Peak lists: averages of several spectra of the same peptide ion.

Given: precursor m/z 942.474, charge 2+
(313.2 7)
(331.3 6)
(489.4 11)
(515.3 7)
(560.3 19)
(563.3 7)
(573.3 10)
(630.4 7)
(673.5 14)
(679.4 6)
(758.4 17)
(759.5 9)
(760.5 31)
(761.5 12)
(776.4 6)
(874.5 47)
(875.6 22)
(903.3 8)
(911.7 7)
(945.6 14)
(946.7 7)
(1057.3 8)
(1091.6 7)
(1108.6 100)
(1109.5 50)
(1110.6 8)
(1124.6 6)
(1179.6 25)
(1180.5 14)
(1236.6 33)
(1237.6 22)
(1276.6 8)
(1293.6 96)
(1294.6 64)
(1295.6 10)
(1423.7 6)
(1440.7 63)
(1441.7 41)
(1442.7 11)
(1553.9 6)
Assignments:
m/z 1108.6: y10
m/z 1293.6: y13
m/z 1294.6: y13 isotope
m/z 1440.7: y14
m/z 1109.5: y10 isotope
m/z 874.5: y8
m/z 1441.7: y14 isotope
m/z 1236.6: y12
m/z 760.5: y7
m/z 1179.6: y11
m/z 875.6: y8 isotope
m/z 1237.6: y12 isotope
m/z 560.3: y5
m/z 758.4: b8-H2O
m/z 673.5: y6
m/z 945.6: y9
m/z 1180.5: y11 isotope
m/z 761.5: y7 isotope
m/z 489.4: y4
m/z 573.3: b5-H2O
m/z 759.5: b8-H2O isotope
m/z 1276.6: y13-NH3
m/z 630.4: b6-H2O
m/z 946.7: y9 isotope
m/z 1091.6: y10-NH3
m/z 563.3: a5
m/z 313.2: b3-H2O
m/z 776.4: b8
m/z 331.3: b3
m/z 1423.7: y14-NH3
m/z 1124.6: b11
m/z 1553.9: y15
Plausible peptides: {"WGSIFGGAYANSLANSLR": 0.99}
Elemental formula: C85H126N24O25; Matched intensity: 92%; Protein: Acid phosphatase (pho1, P08091); Location: 298-315

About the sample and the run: The sample comes from Schizosaccharomyces pombe. Tandem mass spectra were obtained by CID. Low-resolution MS/MS; allow 0.5 m/z on fragment masses.